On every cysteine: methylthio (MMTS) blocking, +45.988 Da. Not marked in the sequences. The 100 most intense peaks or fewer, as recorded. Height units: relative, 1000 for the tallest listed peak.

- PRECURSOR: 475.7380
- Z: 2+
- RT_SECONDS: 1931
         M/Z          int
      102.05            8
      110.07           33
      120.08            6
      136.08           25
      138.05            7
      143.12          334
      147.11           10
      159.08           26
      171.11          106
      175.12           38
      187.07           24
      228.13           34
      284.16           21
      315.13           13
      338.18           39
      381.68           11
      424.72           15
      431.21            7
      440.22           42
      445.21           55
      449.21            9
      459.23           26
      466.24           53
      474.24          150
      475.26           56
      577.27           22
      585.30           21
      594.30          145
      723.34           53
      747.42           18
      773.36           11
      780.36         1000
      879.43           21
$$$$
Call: AVGEQQYR (0.99)
Modifications: none | Monoisotopic mass: 949.4617 Da | Mass error: -0.3 ppm | Share of listed intensity explained: 81% | Bond coverage: 7 of 7 | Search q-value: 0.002 | Measured neutral mass: 949.461 Da | Residues the ladder does not order: none
Peak annotations:
175.12	y1
338.18	y2
466.24	y3
594.30	y4
723.34	y5
780.36	y6
879.43	y7
440.22	y7++
171.11	b2
228.13	b3
449.21	y3-NH3
577.27	y4-NH3
381.68	y6-H2O++
431.21	y7-H2O++
143.12	a2
187.07	internal GE
315.13	internal GEQ
102.05	immonium E
136.08	immonium Y

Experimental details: The digestion used trypsin. Acquired on LTQ Orbitrap Elite.